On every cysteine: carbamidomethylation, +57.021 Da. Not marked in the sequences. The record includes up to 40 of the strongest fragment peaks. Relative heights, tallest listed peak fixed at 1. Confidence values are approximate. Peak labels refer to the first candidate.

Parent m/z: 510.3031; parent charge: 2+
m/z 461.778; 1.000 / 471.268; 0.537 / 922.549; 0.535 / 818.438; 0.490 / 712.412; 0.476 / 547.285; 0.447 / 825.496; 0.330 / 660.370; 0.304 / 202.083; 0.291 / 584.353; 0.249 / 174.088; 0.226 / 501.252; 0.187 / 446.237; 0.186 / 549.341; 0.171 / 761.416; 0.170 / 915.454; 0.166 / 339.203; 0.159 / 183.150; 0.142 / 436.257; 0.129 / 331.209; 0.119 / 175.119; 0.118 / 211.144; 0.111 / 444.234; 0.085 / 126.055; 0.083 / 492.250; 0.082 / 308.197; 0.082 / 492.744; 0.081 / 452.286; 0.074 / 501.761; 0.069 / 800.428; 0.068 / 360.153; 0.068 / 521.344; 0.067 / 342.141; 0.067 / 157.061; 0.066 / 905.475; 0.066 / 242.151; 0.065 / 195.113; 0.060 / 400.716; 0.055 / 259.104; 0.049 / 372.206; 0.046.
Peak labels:
175.119	y1
471.268	y4
584.353	y5
712.412	y6
825.496	y7
922.549	y8
461.778	y8++
195.113	b2
308.197	b3
436.257	b4
549.341	b5
521.344	a5
183.150	int. PL-CO
211.144	int. PL
242.151	int. LQ
339.203	int. PLQ
452.286	int. PLQI
Matches:
#1 PPLQIPQAR | 99%
PTMs: none; Chemical formula: C46H78N14O12; Precursor error: -0.7 ppm; Source protein: Prospero homeobox protein 1 (Prox1, P48437); Residues: 384-392; Organism: Mus musculus; Measured neutral mass: 1018.592 Da; Specificity: one end was not made by the enzyme; Order not shown by the fragments: P6-A8

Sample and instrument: Sample: Mus musculus. The study asks whether lineage-specific repressors such as PROX1 actively suppress alternative cell fates to safeguard hepatocyte identity and prevent liver cancer. For the proteomics part, PROX1 was immunoprecipitated from nuclear lysates of mouse liver and hippocampus, with control IgG pull-downs, to identify PROX1 interaction partners. Cleaved with trypsin. Measured on Orbitrap Exploris 480 (HCD).